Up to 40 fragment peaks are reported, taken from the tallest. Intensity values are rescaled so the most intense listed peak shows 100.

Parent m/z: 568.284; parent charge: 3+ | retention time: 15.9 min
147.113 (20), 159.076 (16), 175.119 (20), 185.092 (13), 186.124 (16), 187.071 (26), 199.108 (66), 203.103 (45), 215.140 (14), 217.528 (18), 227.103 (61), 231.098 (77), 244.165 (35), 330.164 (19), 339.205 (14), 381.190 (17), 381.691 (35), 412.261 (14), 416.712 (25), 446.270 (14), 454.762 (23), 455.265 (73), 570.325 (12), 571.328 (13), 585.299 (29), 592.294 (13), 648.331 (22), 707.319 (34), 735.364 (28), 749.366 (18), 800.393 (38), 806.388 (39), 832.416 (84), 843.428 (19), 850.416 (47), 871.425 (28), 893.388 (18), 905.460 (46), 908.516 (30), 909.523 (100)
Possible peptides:
  RTTPEASGAPSSDAISR (confidence 90%)
Chemical formula: C68H115N23O28; Matched intensity: 24%; Backbone bonds with an ion: 7 of 16; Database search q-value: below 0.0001; Source protein: Coronin-1A (CORO1A, Q92176); Protein positions: 416-432; Organism: Bos taurus; Order not fixed by the main ion series: R1-E5, A6-G8, S12-D13, A14-S16
Ions assigned:
  175.119 y_1
  446.270 y_4
  648.331 y_6
  735.364 y_7
  832.416 y_8
  416.712 y_8++
  585.299 b_5
  800.393 b_8
  871.425 b_9
  843.428 a_9

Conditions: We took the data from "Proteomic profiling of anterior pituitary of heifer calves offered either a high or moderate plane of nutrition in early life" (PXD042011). The biological material was derived from Bos taurus. Frozen pituitary tissue was bead-homogenised and the protein extracted, then digested with the PreOmics iST kit. Label-free LC-MS/MS used an M-Class UPLC coupled to a Q Exactive HF-X in random order. Proteins were quantified with MaxQuant. Digestion protease: trypsin. Fragmentation: HCD.